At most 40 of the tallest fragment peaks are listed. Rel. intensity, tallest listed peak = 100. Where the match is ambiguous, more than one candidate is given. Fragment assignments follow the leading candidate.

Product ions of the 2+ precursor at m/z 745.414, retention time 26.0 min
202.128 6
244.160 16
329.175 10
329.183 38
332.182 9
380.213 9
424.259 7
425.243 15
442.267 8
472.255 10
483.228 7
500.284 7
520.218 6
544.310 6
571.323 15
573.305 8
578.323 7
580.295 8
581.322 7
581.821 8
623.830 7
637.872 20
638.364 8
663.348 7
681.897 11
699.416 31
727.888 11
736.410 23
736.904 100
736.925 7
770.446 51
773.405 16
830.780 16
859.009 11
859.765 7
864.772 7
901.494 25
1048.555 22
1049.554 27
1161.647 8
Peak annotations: 472.255 y4, 571.323 y5, 699.416 y6, 770.446 y7, 901.494 y8, 1048.555 y9, 1161.647 y10, 581.322 y10(2+), 637.872 y11(2+), 329.183 b3, 442.267 b4, 623.830 b11(2+), 424.259 b4-H2O, 425.243 b4-NH3, 773.405 b7-H2O, 663.348 b12-H2O(2+), 736.410 precursor-H2O(2+), 736.904 precursor-NH3(2+), 581.821 y10(2+) 13C, 1049.554 y9 13C
Potential peptides:
1. QSILFMAKVNNPK (confidence 0.99)
PTMs: none
Calculated monoisotopic mass: 1488.8123 Da
Taxon: Mus musculus
Order not fixed by the main ion series: Q1-S2, P12-K13

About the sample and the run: Material from Mus musculus was analysed. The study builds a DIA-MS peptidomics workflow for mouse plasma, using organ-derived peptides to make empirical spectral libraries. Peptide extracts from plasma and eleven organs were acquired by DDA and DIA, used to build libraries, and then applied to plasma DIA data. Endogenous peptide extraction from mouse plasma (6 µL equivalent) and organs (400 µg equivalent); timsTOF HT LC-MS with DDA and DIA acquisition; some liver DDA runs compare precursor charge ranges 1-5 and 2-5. Prep note: protease digestion skipped. Spectra were acquired on timsTOF HT.